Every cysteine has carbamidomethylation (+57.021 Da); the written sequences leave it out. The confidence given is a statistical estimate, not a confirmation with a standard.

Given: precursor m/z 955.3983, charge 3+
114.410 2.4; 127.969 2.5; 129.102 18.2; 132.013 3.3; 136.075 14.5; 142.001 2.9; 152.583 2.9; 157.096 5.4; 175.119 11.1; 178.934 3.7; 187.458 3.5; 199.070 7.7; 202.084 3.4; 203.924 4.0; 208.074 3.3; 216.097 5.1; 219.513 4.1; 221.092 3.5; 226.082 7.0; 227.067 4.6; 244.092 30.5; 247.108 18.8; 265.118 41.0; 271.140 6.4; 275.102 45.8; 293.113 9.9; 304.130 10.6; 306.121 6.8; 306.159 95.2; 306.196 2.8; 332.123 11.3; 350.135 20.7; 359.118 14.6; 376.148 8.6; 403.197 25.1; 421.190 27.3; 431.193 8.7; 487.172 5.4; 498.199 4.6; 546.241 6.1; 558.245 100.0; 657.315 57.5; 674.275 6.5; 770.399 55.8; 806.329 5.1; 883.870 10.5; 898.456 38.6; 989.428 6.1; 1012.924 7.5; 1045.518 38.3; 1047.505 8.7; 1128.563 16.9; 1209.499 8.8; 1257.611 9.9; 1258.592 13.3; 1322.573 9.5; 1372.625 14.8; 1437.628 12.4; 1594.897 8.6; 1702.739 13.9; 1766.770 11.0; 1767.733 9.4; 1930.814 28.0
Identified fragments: {"y1": 175.119, "y2": 306.159, "y3": 421.190, "y4": 558.245, "y5": 657.315, "y6": 770.399, "y7": 898.456, "y8": 1045.518, "y14": 1766.770, "y14++": 883.870, "b2": 293.113, "b3": 350.135, "y9-CH4SO": 1128.563, "y10-CH4SO": 1257.611, "y11-CH4SO": 1372.625, "y14-CH4SO": 1702.739, "b2-H2O": 275.102, "b3-H2O": 332.123, "b4-H2O": 431.193, "b6-H2O": 674.275, "a2": 265.118, "int GV-CO": 129.102, "int GV": 157.096, "int NE-CO": 216.097, "int YG": 221.092, "int NE-H2O": 226.082, "int NE": 244.092, "int GVN": 271.140, "int NED": 359.118, "imm(Y)": 136.075}
Best hit: EYGVNEDQYSNEDEM(+15.99)FQLVHDMR (prob. 0.99)
Modifications: oxidation on M15
Monoisotopic mass: 2863.1701 Da
Error: +1.0 ppm
Bond coverage: 11 of 22
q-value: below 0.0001
Protein: Fructose-bisphosphate aldolase class 1 (fda, P67472)
Location: 32-54
Taxon: Staphylococcus aureus

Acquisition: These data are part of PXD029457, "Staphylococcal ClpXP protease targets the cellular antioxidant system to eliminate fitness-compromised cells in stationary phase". Sample organism: Staphylococcus aureus. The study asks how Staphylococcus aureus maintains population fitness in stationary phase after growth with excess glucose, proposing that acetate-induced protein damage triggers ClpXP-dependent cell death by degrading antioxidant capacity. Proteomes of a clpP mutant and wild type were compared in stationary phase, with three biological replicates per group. The digesting enzyme was trypsin. For these measurements the instrument was Orbitrap Fusion Lumos.